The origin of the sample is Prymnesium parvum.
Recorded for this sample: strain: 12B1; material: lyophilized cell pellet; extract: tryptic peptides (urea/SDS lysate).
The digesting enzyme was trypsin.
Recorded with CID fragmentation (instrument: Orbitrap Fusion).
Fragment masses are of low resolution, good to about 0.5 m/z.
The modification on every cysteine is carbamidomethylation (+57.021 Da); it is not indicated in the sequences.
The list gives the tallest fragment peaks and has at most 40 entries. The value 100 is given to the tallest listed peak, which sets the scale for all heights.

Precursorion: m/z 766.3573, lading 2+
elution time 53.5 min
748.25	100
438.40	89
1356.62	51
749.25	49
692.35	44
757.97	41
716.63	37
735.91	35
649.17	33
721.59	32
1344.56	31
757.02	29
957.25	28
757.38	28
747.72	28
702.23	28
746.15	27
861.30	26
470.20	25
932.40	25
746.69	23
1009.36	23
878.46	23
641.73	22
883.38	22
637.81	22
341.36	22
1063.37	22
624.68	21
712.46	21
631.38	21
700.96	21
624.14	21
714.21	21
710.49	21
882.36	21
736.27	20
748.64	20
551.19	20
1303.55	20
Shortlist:
* LLGQGMADNGAAEER | fairly high
Molecular formula: C61H102N20O24S; Calculated monoisotopic mass: 1530.7097 Da; Precursor error: -6.3 ppm; Bonds covered: 6 of 14; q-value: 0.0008; Protein match: PWI domain-containing protein (AB1Y20_021220, A0AB34JJI1); Species: Prymnesium parvum; Order not fixed by the main ion series: L1-G3, Q4-G5, N9-G10, A11-R15
Assignments: 746.15 y7; 861.30 y8; 932.40 y9; 1063.37 y10; 624.68 y12^2; 957.25 b10; 700.96 y14-H2O^2; 882.36 b9-H2O; 883.38 b9-NH3; 757.38 prec-H2O^2